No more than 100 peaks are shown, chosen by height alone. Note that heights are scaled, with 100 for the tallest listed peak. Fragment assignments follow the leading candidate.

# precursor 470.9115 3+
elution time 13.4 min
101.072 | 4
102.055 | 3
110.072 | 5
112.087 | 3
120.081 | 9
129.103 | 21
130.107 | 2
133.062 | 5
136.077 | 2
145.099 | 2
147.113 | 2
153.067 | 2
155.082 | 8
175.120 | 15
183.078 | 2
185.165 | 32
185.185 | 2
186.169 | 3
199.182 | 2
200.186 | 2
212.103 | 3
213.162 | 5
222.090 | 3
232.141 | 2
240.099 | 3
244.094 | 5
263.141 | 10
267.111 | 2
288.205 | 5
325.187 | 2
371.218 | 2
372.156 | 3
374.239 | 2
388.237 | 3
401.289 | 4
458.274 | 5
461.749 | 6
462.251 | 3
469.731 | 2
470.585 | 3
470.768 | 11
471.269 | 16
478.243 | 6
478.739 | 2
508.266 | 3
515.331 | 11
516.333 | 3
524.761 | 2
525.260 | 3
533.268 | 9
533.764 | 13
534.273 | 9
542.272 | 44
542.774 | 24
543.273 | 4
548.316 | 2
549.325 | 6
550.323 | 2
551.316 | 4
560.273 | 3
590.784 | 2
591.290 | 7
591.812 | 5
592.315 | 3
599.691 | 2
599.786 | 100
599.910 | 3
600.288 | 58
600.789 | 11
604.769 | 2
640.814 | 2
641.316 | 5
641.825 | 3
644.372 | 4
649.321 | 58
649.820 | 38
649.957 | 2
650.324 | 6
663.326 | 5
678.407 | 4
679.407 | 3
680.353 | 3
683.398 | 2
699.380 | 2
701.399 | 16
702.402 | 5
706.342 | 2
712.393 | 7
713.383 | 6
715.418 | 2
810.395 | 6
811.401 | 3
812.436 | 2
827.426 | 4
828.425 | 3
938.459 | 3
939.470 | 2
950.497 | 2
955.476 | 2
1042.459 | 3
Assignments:
y1 +R: 175.12
y3 +GR: 388.24
y4 +Y: 551.32
y5 +E: 680.35
y6 +F: 827.43
y7 +Q: 955.48
y7^2+: 478.24
y8^2+ +Q: 542.27
y9^2+ +D: 599.79
y10^2+ +V: 649.32
b2 +IV: 213.16
y3-NH3: 371.22
y4-NH3: 534.27
y5-NH3: 663.33
y6-NH3: 810.40
y7-NH3: 938.46
y8-H2O^2+: 533.27
y8-NH3^2+: 533.76
y9-H2O^2+: 590.78
y10-NH3^2+: 640.81
a2: 185.17
internal-DQ: 244.09
immonium Q: 101.07
immonium E: 102.06
immonium R-NH3: 112.09
immonium F: 120.08
immonium Y: 136.08
a2 isotope: 186.17
y8^2+ isotope: 542.77
y8^2+ 2nd isotope: 543.27
y9^2+ isotope: 600.29
y9^2+ 2nd isotope: 600.79
y10^2+ isotope: 649.82
y10^2+ 2nd isotope: 650.32
y6-NH3 isotope: 811.40
y6 isotope: 828.43
y7-NH3 isotope: 939.47
Candidate sequences:
1. IVDQQFEYGRR [99%]
Modified residues: none; Elemental formula: C62H95N19O19; Monoisotopic mass: 1409.7052 Da; Mass error: +5.3 ppm; Explained intensity: 65%; Bond coverage: 9 of 10; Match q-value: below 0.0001; Protein: fructose-bisphosphate aldolase (DEACI_0562, A0A8S0WYF7); Taxon: Acididesulfobacillus acetoxydans; Measured neutral mass: 1409.713 Da; Order not fixed by the main ion series: G9-R10

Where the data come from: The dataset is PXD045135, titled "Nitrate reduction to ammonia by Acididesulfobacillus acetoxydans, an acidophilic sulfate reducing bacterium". Organism: Acididesulfobacillus acetoxydans. Sample details: strain: DSM 29876; material: cells; medium: anoxic basal medium with glycerol and yeast extract; time: mid-exponential phase; treatment: nitrate as electron acceptor (20 mM nitrate). Digestion of the proteins employed trypsin. Fragmentation was carried out by HCD, with Orbitrap Exploris 480 as the instrument.